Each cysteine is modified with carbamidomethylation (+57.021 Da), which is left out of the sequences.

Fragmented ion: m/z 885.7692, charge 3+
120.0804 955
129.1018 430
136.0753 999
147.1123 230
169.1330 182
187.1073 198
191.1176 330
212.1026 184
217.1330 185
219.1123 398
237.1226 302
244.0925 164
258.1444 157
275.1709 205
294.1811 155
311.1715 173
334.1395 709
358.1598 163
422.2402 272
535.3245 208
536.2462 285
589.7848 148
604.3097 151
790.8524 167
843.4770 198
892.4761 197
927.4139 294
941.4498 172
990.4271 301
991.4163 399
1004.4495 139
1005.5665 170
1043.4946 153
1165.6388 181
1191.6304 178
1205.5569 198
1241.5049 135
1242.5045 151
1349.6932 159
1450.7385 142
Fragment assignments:
147.1123  y_1 +K
275.1709  y_2 +Q
422.2402  y_3 +F
535.3245  y_4 +I
892.4761  y_7 +DEI
1005.5665  y_8 +I
1191.6304  y_10 +DA
1349.6932  y_12 +GT
1450.7385  y_13 +T
536.2462  b_4
941.4498  b_7 +KNY
1205.5569  b_9 +TY
1004.4495  b_17(2+)
129.1018  y_1-H2O
258.1444  y_2-NH3
237.1226  a_2
358.1598  int. IDE
120.0804  imm(F)
136.0753  imm(Y)
Suggested sequence: TYRDKNYTYTGTDAIDEIIFQK
How sure: 0.99
Next best: none
Chemical formula: C119H179N29O40 | Explained intensity: 53% | Cleavages seen: 12 of 21 | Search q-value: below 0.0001 | Stretches of unproven order: T1-D4, K5-Y7, T8-Y9, G11-T12, D13-A14, D16-E17

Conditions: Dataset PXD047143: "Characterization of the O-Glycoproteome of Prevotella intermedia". The analysed material came from Prevotella intermedia ATCC 25611 = DSM 20706. The sample: strain: ATCC 25611. Enzyme: trypsin. Instrument for these spectra: Orbitrap Fusion Lumos.